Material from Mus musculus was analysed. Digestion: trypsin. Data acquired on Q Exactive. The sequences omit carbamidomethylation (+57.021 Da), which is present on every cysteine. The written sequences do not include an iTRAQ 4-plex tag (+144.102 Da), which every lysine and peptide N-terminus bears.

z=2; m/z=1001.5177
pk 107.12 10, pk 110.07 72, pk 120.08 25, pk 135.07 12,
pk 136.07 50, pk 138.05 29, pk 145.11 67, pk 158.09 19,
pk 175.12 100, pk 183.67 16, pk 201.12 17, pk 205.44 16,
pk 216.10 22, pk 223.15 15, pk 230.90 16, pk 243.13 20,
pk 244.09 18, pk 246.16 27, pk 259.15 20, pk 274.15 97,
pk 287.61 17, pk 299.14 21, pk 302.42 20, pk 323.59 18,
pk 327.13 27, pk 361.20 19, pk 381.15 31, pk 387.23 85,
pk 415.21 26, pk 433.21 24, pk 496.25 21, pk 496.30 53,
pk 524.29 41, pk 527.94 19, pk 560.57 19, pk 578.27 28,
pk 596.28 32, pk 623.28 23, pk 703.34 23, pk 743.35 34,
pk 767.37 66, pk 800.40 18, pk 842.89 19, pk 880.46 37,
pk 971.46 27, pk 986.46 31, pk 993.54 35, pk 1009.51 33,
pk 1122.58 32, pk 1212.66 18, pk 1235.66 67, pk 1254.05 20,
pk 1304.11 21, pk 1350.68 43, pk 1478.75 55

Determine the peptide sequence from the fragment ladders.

For the precursor at m/z 1001.5177 in charge state 2+, the neutral mass is 2001.021 Da.

y ladder from the C-terminus, baseline water + proton = 19.018:
y1 175.12: +156.10 = R
y ion 993.54: +818.42 = unidentified residues
y ion 1350.68: +357.14 = unidentified residues
y ion 1478.75: +128.07 = Q
Gap from the last y ion to MH+: 523.28 = unidentified residues

b series read N-terminus first; origin at a proton (1.007):
b1 274.15: +273.14 = E with the terminal +144.10
b2 387.23: +113.08 = L/I
b3 524.29: +137.06 = H
b5 767.37: +243.08 = maybe D + Q, or E + N; order not shown
b6 880.46: +113.09 = L/I
b7 1009.51: +129.05 = E
b8 1122.58: +113.07 = L/I
b9 1235.66: +113.08 = L/I

Joining the ladders at b 767.37 and y 1350.68: 115.01 = D
Joining the ladders at b 1235.66 and y 175.12: 592.26 = unidentified residues

Sequence with mass gaps: ELHQDLELL(592.26 Da)R. L = Leu or Ile.

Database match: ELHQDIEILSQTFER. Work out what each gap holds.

The gap of 592.26 is SQTFE, calculated 592.249.
Its calculated mass is 2001.029 Da, and the precursor gives 2001.021.

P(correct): 99%
Marked peaks:
- 110.07: Imm-H
- 120.08: Imm-F
- 145.11: whole tag
- 158.09: y1-17
- 175.12: y1
- 201.12: LS internal
- 216.10: SQ internal
- 243.13: IE internal
- 244.09: QD internal
- 246.16: a1
- 274.15: b1
- 381.15: HQD internal
- 387.23: b2
- 433.21: y3-18
- 496.25: b7-18^2
- 496.30: a3
- 524.29: b3
- 767.37: b5
- 880.46: b6
- 993.54: y8
- 1009.51: b7
- 1122.58: b8
- 1235.66: b9
- 1350.68: y11
- 1478.75: y12